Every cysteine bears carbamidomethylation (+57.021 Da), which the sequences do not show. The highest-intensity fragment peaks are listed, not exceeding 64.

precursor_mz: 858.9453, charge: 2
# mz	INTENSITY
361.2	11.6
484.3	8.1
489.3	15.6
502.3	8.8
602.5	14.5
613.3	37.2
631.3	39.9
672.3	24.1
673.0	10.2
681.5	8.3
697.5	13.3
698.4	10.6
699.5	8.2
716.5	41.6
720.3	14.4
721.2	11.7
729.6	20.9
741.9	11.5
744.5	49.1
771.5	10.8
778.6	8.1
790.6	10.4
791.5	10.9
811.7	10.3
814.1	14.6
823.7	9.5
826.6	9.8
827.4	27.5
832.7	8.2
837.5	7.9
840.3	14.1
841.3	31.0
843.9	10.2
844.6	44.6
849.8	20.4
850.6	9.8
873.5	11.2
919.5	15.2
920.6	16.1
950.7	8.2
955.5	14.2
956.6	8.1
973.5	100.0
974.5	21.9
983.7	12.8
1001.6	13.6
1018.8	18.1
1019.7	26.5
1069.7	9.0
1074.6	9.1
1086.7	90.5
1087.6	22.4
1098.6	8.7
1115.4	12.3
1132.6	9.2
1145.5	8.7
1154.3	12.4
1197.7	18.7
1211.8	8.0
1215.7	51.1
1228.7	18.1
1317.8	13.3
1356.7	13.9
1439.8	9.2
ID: [Gln->pyro-Glu]-QFDKEIEQNIQTLK
How sure: 99%
PTMs: cyclisation to pyroglutamate on the N-terminus
Theoretical neutral mass: 1715.8730 Da
Intensity explained: 55%
Protein: Aspartate transaminase (NWMN_1871, A0A0H3K9C1)
Position in protein: 326-339
Species: Staphylococcus aureus
Precursor neutral mass: 1715.876 Da
Fragment ions:
361.2,y3
484.3,b4-H2O
489.3,y4
502.3,b4
602.5,y5
613.3,b5-H2O
631.3,b5
716.5,y6
744.5,b6
844.6,y7
873.5,b7
973.5,y8
974.5,y8 isotope
1001.6,b8
1069.7,y9-NH3
1086.7,y9
1087.6,y9 isotope
1098.6,b9-NH3
1197.7,y10-H2O
1215.7,y10
1228.7,b10
1356.7,b11
1439.8,b12-H2O

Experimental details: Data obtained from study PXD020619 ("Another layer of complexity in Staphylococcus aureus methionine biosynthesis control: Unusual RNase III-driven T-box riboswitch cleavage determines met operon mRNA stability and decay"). Sample from Staphylococcus aureus subsp. aureus str. Newman. Protein digestion was performed with trypsin. Fragmentation type: CID. Expect fragment mass errors of up to 0.5 m/z.